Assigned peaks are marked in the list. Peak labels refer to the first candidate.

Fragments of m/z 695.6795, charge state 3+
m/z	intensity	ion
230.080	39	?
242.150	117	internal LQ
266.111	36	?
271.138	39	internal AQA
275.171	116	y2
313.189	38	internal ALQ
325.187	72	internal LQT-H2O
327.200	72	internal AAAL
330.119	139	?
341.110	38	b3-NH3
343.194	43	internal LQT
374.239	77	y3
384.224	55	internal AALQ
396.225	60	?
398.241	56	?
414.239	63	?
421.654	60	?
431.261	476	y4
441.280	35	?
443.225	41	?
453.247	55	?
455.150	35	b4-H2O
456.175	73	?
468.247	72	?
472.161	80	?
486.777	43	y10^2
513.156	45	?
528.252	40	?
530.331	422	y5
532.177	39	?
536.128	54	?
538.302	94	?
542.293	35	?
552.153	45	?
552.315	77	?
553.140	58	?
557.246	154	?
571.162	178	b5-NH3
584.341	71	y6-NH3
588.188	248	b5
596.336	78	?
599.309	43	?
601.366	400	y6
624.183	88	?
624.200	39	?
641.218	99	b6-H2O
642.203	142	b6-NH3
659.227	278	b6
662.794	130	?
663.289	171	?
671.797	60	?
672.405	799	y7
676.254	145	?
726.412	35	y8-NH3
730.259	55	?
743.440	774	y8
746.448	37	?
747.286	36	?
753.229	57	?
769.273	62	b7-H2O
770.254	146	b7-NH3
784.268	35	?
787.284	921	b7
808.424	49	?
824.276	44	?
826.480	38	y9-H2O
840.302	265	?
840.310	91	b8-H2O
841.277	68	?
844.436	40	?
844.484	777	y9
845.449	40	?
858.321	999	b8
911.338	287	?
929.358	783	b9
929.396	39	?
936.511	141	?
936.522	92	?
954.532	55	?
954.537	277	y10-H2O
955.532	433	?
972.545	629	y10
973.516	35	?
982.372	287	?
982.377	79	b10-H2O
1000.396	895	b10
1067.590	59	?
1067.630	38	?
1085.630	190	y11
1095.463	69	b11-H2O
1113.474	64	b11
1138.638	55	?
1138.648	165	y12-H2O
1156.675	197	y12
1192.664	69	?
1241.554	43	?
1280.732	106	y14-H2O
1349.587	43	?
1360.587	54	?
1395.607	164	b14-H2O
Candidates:
1. QDNDDAQAAALQTAAAVGVQK: 99%
Modified residues: none
Formula: C85H141N27O34
Calculated monoisotopic mass: 2084.0134 Da
Matched intensity: 71%
Measured neutral mass: 2084.017 Da
Order not shown by the fragments: Q1-D5, Q20-K21

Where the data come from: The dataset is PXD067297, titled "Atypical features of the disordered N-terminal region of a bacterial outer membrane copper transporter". The sample under study is from Caulobacter vibrioides NA1000. Experimental condition: strain: NA1000; medium: PYE. Protein digestion was performed with trypsin. For these measurements the instrument was timsTOF Pro.